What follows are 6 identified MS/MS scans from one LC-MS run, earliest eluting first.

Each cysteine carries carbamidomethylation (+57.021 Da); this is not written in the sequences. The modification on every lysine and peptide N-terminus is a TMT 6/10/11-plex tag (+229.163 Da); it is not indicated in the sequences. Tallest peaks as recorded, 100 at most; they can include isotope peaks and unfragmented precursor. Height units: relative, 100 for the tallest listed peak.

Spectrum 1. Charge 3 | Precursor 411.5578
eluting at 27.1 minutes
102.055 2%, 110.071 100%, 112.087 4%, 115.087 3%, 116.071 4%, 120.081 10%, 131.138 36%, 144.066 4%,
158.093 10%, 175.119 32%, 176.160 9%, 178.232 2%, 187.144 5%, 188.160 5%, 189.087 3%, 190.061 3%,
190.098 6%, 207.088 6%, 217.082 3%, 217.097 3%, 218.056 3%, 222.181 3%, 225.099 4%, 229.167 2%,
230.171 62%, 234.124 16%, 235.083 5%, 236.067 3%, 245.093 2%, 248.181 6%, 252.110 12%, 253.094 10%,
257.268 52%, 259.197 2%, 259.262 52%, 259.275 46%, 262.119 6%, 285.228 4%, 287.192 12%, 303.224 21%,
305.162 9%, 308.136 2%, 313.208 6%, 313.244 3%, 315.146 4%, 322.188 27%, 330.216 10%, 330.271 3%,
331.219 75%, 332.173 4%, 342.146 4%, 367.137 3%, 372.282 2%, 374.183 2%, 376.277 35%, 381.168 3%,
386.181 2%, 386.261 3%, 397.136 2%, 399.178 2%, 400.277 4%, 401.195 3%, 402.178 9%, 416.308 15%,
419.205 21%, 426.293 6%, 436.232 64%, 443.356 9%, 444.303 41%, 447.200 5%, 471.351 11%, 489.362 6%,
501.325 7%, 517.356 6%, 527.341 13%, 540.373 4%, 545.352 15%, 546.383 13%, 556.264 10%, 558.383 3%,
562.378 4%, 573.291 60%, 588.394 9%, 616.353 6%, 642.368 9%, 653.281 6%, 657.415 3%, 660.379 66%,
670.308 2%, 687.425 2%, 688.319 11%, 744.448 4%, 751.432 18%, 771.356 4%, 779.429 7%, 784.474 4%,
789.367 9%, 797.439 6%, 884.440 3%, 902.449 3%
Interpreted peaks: 110.07 is immonium H, 112.09 is immonium R-NH3, 120.08 is immonium F, 131.14 is reporter, 158.09 is y1-NH3, 175.12 is y1, 189.09 is internal TD-CO, 217.08 is internal TD, 225.10 is internal DH-CO, 230.17 is intact tag, 234.12 is internal NF-CO, 252.11 is internal HN, 253.09 is internal DH, 262.12 is internal NF, 303.22 is a1, 305.16 is y2-NH3, 322.19 is y2, 331.22 is b1, 367.14 is internal DHN, 386.18 is y6-H2O++, 399.18 is internal HNF, 416.31 is a2, 419.21 is y3-NH3, 426.29 is b2-H2O, 436.23 is y3, 444.30 is b2, 517.36 is a3, 527.34 is b3-H2O, 545.35 is b3, 556.26 is y4-NH3, 573.29 is y4, 642.37 is b4-H2O, 660.38 is b4, 670.31 is y5-H2O, 688.32 is y5, 771.36 is y6-H2O, 779.43 is b5-H2O, 789.37 is y6, 797.44 is b5, 884.44 is y7-H2O, 902.45 is y7
Best candidate: TLTDHNFR (prob. 99%)
PTMs: only the fixed ones; Elemental formula: C51[13C]4H86N15[15N]O16; Matched intensity: 64%; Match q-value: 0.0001; Protein: Cyclic di-AMP receptor A (darA, P37538); Residues: 19-26; Taxon: Bacillus subtilis

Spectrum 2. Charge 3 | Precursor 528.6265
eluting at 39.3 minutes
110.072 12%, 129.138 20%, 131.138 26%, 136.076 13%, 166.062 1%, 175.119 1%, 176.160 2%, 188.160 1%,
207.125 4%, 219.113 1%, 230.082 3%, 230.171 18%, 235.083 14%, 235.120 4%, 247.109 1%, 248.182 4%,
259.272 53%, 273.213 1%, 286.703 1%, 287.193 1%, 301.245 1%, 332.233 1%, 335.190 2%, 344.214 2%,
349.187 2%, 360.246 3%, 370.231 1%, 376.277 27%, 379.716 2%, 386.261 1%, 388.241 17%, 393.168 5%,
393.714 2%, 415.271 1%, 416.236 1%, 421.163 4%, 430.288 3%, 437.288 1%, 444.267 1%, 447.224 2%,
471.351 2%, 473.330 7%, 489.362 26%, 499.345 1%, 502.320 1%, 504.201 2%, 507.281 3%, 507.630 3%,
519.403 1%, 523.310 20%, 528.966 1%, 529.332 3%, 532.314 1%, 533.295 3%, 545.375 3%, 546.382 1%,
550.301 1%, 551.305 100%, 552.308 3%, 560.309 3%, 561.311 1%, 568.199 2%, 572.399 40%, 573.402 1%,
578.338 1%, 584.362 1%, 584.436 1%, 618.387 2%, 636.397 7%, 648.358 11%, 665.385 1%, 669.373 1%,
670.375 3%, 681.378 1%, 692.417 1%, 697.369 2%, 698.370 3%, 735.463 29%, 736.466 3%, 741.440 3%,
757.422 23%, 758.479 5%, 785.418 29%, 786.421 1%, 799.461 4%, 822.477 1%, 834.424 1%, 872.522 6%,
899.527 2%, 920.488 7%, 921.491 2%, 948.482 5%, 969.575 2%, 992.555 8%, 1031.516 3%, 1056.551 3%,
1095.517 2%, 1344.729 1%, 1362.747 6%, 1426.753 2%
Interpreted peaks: 110.07 is immonium H, 129.14 is reporter, 131.14 is reporter, 136.08 is immonium Y, 207.13 is internal PH-CO, 230.17 is intact tag, 235.12 is internal PH, 287.19 is b1, 360.25 is a2, 370.23 is b2-H2O, 376.28 is y1, 388.24 is b2, 471.35 is y2-H2O, 489.36 is y2, 523.31 is a3, 533.30 is b3-H2O, 551.31 is b3, 552.31 is b3 isotope, 572.40 is y3-CH4SO, 573.40 is y3-CH4SO isotope, 618.39 is y3-H2O, 636.40 is y3, 648.36 is b4, 735.46 is y4-CH4SO, 736.47 is y4-CH4SO isotope, 757.42 is a5, 785.42 is b5, 786.42 is b5 isotope, 799.46 is y4, 872.52 is y5-CH4SO, 920.49 is a6, 921.49 is a6 isotope, 948.48 is b6, 969.58 is y6-CH4SO, 1031.52 is b7-CH4SO, 1095.52 is b7
Best candidate: GTYPHYM(ox)LK (prob. 99%)
PTMs: oxidation on M7; Elemental formula: C68[13C]8H116N14[15N]2O18S; Matched intensity: 71%; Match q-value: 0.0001; Protein: Glutamine--fructose-6-phosphate aminotransferase [isomerizing] (glmS, P0CI73); Residues: 246-254; Taxon: Bacillus subtilis

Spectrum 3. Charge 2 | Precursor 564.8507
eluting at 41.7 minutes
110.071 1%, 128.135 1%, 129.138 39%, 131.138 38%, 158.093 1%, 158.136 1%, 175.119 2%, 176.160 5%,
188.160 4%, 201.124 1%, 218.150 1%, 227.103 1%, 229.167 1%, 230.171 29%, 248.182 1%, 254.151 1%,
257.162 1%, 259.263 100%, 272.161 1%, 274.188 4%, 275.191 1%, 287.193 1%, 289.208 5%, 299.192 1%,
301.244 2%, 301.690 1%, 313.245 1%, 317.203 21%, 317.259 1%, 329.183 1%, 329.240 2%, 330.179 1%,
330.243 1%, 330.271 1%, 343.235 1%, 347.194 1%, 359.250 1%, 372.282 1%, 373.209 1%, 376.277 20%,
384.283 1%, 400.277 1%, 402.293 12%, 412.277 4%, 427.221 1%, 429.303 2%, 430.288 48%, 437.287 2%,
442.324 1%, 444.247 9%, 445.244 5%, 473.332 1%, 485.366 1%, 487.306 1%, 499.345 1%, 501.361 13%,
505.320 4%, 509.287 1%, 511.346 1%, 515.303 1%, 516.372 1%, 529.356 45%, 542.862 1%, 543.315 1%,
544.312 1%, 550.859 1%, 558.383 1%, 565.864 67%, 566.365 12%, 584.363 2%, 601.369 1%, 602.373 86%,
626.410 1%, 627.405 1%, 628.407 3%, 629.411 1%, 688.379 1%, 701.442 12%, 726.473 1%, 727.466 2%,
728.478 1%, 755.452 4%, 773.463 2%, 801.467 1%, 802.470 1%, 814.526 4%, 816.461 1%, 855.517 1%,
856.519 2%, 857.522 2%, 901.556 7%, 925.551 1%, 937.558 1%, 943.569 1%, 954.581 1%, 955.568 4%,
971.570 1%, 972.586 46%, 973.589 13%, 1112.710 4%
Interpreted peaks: 128.14 is reporter, 129.14 is reporter, 131.14 is reporter, 158.09 is y1-NH3, 175.12 is y1, 230.17 is intact tag, 257.16 is y2-NH3, 274.19 is y2, 275.19 is y2 isotope, 301.24 is a1, 329.24 is b1, 330.24 is b1 isotope, 442.32 is b2, 499.35 is b3, 627.41 is b4, 726.47 is b5, 855.52 is b6, 937.56 is b7-NH3, 954.58 is b7
Best candidate: VIGQVEVR (prob. 90%)
PTMs: only the fixed ones; Elemental formula: C47[13C]4H90N13[15N]O14; Matched intensity: 17%; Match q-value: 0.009; Protein: Translation initiation factor IF-2 (infB, P17889); Residues: 622-629; Taxon: Bacillus subtilis

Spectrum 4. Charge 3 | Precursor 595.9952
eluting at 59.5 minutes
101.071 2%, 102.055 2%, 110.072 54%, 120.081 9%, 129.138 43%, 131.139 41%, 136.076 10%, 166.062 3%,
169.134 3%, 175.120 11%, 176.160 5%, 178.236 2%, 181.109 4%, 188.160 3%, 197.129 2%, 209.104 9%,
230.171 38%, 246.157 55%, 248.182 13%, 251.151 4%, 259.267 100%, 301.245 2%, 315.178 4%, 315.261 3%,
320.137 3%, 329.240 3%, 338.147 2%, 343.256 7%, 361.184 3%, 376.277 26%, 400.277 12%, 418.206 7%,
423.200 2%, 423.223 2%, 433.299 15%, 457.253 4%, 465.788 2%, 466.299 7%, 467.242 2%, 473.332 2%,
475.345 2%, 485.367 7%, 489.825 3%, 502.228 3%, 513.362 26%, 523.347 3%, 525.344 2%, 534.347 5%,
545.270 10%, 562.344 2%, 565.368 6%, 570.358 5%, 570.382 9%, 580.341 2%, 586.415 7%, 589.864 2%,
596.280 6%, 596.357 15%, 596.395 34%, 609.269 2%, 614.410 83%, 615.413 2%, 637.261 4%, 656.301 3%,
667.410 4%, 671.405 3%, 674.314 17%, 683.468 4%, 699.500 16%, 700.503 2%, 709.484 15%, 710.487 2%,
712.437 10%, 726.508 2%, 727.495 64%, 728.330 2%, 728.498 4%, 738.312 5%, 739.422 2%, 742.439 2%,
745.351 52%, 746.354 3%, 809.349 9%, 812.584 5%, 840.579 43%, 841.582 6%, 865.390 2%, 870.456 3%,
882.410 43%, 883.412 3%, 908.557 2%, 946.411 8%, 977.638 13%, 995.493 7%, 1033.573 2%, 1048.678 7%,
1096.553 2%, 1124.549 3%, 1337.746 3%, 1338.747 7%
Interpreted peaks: 102.06 is immonium E, 110.07 is immonium H, 129.14 is reporter, 131.14 is reporter, 175.12 is y1, 181.11 is internal HA-CO, 209.10 is internal HA, 230.17 is intact tag, 246.16 is y2, 251.15 is internal IH, 315.26 is a1, 320.14 is internal HAE-H2O, 338.15 is internal HAE, 343.26 is b1, 361.18 is y3, 400.28 is b2, 485.37 is a3, 513.36 is b3, 545.27 is y5-CH4SO, 586.42 is a4, 609.27 is y5, 614.41 is b4, 615.41 is b4 isotope, 674.31 is y6-CH4SO, 699.50 is a5, 700.50 is a5 isotope, 709.48 is b5-H2O, 710.49 is b5-H2O isotope, 727.50 is b5, 728.50 is b5 isotope, 738.31 is y6, 745.35 is y7-CH4SO, 746.35 is y7-CH4SO isotope, 809.35 is y7, 812.58 is a6, 840.58 is b6, 841.58 is b6 isotope, 882.41 is y8-CH4SO, 883.41 is y8-CH4SO isotope, 946.41 is y8, 977.64 is b7, 995.49 is y9-CH4SO, 1048.68 is b8
Best candidate: LGLTIIHAETM(ox)DAR (prob. 99%)
PTMs: oxidation on M11; Elemental formula: C74[13C]4H133N20[15N]O24S; Matched intensity: 66%; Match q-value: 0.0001; Protein: Probable ribosomal RNA small subunit methyltransferase B (rsmB, P94464); Residues: 299-312; Taxon: Bacillus subtilis

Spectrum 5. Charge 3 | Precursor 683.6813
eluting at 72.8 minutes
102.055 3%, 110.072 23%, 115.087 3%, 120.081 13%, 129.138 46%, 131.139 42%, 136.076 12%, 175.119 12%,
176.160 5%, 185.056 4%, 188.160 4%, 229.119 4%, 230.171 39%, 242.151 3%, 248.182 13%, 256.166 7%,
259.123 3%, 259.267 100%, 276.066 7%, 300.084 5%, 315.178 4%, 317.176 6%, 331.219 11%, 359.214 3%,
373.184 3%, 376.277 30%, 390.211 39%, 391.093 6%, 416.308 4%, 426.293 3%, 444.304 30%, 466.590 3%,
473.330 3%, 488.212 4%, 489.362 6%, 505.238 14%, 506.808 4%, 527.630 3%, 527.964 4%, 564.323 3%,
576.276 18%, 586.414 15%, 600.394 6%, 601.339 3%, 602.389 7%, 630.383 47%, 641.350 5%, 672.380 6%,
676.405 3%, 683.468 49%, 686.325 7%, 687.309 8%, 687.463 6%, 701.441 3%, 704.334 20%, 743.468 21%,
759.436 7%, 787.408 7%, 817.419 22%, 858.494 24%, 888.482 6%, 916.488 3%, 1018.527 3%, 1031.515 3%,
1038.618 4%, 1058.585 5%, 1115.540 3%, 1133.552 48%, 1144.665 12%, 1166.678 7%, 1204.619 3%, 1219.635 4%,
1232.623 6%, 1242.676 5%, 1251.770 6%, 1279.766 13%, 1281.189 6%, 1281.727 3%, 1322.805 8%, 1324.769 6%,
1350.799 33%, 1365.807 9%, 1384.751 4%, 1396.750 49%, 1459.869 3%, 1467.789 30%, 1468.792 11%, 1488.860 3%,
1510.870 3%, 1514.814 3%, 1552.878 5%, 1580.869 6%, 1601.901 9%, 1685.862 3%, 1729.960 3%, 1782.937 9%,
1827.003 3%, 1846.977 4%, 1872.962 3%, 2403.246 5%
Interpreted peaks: 129.14 is reporter, 131.14 is reporter, 175.12 is y1, 230.17 is intact tag, 315.18 is y3-H2O, 331.22 is b1, 373.18 is y4-NH3, 390.21 is y4, 391.09 is internal DCD, 416.31 is a2, 426.29 is b2-H2O, 444.30 is b2, 488.21 is y5-NH3, 505.24 is y5, 576.28 is y6, 602.39 is a3, 630.38 is b3, 686.33 is y7-H2O, 687.31 is y7-NH3, 704.33 is y7, 743.47 is b4, 817.42 is y8, 858.49 is b5, 916.49 is y9, 1018.53 is b6, 1031.52 is y10, 1115.54 is b7-H2O, 1133.55 is b7, 1232.62 is b8
Best candidate: TIWIDCDVIQADGGTR (prob. 99%)
PTMs: only the fixed ones; Elemental formula: C85[13C]4H142N23[15N]O29S; Matched intensity: 43%; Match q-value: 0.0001; Protein: Ribonuclease PH (rph, P28619); Residues: 111-126; Taxon: Bacillus subtilis

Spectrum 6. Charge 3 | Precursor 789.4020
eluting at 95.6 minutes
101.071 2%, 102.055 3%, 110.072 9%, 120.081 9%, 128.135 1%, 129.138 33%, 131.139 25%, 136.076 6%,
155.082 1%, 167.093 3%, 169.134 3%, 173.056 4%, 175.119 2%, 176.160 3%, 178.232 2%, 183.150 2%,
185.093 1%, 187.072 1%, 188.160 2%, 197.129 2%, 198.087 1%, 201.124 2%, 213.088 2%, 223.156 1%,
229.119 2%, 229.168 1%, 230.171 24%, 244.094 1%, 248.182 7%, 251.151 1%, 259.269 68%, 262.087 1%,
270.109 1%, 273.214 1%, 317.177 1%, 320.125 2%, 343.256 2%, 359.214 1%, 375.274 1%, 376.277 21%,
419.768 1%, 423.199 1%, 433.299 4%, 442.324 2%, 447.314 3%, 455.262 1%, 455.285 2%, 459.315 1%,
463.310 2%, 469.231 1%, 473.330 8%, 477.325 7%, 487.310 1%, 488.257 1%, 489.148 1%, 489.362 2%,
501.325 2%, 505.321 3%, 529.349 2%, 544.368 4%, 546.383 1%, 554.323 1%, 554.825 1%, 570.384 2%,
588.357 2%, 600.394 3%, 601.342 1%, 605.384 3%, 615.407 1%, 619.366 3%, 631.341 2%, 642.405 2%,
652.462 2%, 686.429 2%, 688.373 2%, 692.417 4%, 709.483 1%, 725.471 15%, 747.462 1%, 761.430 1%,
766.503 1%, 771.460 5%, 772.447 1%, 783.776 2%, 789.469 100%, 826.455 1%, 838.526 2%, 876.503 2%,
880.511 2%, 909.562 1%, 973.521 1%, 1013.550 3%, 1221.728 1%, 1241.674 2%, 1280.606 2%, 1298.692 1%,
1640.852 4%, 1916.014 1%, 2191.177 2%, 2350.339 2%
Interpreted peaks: 102.06 is immonium E, 120.08 is immonium F, 128.14 is reporter, 129.14 is reporter, 131.14 is reporter, 136.08 is immonium Y, 230.17 is intact tag, 273.21 is a1, 376.28 is y1, 473.33 is a3, 487.31 is y2-H2O, 501.33 is b3, 505.32 is y2, 600.39 is b4, 747.46 is b5, 826.46 is y5, 876.50 is b6, 973.52 is y6, 1280.61 is b9
Best candidate: ASIVFECEDIFGTYEK (prob. 99%)
PTMs: only the fixed ones; Elemental formula: C102[13C]8H166N20[15N]2O33S; Matched intensity: 30%; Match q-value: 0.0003; Protein: Uncharacterized protein YetH (yetH, O31535); Residues: 70-85; Taxon: Bacillus subtilis

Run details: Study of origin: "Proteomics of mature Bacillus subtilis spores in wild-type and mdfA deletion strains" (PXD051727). Sample organism: Bacillus subtilis PY79. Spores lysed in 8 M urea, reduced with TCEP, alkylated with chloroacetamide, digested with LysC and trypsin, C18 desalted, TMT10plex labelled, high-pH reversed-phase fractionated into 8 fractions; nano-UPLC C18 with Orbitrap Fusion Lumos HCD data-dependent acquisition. Recorded for this sample: strain: PY79; material: mature spores; extract: high pH reversed-phase peptide fraction; fraction: 4. Protease: trypsin.